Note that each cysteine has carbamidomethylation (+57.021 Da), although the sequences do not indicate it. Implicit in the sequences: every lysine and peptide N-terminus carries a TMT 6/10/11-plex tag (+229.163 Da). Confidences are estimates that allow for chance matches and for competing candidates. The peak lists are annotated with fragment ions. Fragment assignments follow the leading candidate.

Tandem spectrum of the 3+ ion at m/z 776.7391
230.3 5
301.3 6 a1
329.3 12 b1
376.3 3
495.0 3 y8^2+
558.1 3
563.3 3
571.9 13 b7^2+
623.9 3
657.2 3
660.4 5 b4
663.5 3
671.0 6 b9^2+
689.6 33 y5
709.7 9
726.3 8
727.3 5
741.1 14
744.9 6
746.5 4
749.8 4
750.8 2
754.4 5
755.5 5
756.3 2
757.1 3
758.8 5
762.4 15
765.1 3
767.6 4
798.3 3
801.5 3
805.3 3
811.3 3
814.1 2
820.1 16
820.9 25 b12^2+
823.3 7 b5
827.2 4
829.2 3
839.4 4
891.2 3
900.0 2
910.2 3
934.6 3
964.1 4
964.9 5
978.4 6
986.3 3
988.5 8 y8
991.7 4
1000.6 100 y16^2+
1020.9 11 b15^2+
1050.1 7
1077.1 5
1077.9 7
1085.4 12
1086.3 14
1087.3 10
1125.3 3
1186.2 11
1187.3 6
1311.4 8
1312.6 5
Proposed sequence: VPSFYYRPTPSDCQLLR
Conf.: 99%
Modified residues: only the fixed ones
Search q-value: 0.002
Protein: Arf-GAP with dual PH domain-containing protein 1 (ADAP1, O75689)
Protein positions: 89-105
Precursor neutral mass: 2327.195 Da

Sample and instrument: The sample comes from Homo sapiens. The sample: run type: fraction series; material: hiPSC-derived pancreatic endocrine cells and adult pancreatic islets (mixed in TMT pool); extract: basic pH reversed-phase peptide fraction. The digesting enzyme was trypsin. Run on Orbitrap Fusion, fragmented with CID. Fragments were measured at unit resolution, so match them within 0.5 m/z.